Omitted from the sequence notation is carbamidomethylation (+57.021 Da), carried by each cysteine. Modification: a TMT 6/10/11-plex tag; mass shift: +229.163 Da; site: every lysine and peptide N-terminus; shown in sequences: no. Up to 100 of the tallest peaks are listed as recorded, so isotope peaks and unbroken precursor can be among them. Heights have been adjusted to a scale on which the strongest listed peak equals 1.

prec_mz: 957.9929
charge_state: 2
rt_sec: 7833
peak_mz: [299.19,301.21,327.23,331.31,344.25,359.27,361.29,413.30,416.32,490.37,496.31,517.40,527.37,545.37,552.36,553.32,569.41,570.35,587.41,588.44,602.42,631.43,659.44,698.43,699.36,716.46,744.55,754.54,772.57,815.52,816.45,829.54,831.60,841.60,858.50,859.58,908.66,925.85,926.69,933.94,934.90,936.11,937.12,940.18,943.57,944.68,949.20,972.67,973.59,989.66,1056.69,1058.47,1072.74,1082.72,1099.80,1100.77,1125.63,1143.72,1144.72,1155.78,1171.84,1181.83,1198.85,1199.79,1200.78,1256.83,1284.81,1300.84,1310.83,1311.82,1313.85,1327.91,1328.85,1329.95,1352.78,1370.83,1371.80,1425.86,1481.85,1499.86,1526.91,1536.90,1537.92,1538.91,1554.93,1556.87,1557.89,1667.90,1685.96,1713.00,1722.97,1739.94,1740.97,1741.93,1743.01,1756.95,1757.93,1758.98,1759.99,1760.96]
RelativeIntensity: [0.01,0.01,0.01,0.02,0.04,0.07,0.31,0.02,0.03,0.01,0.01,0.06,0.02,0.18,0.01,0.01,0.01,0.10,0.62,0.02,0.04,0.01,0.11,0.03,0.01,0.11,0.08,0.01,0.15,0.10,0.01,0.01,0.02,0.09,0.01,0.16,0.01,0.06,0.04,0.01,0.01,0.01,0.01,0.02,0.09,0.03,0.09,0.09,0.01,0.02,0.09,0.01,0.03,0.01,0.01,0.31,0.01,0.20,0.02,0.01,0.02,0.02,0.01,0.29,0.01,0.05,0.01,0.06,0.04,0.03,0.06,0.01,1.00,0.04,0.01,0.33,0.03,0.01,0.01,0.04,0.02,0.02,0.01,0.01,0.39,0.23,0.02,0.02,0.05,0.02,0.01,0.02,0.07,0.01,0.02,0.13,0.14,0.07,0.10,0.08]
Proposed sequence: EGEGGLSLQVEPEWR 0.99
PTMs: only the fixed ones; Formula: C81[13C]4H132N21[15N]O28; Precursor mass error: +1.4 ppm; Protein match: Helicase MOV-10 (MOV10, Q9HCE1); Residues: 986-1000; Organism: Homo sapiens; Residues the ladder does not order: none
Ions assigned:
  1328.85 b11
  587.41 y4
  1554.93 b13
  1370.83 y12
  1100.77 b9
  361.29 y2
  1199.79 b10
  1556.87 y14
  1143.72 y9
  545.37 b3
  859.58 b7
  772.57 b6
  716.46 y5
  659.44 b5
  815.52 y6
  570.35 y4-17
  943.57 y7
  1056.69 y8
  949.20 p-18^2
  972.67 b8
  841.60 b7-18
  744.55 a6
  1740.97 b14
  359.27 b1
  1300.84 a11
  1313.85 y11
  517.40 a3
  1256.83 y10
  602.42 b4
  1329.95 b11+i
  1310.83 b11-18
  1499.86 y13
  344.25 y2-17
  416.32 b2
  1371.80 y12+i
  1072.74 a9
  698.43 y5-18
  1526.91 a13
  1171.84 a10
  1536.90 b13-18
  331.31 a1
  1713.00 a14
  1557.89 y14+i
  1144.72 y9+i
  588.44 y4+i
  1200.78 b10+i
  699.36 y5-18+i
  816.45 y6+i
  1741.93 b14+i
  490.37 y3
  973.59 b8+i

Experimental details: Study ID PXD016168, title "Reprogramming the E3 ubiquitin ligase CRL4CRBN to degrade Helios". In terms of species, the sample is from Homo sapiens. Sample details: run type: fraction series; strain: Jurkat; material: cells; health: T-cell acute lymphoblastic leukemia cell line; time: 4 hours; tmt channels: vehicle (DMSO) x3, ALV1 1 µM, ALV2 1 µM; fraction: 20. The protease used was trypsin. Acquired on Orbitrap Fusion Lumos with CID. Fragment tolerance: 0.5 m/z.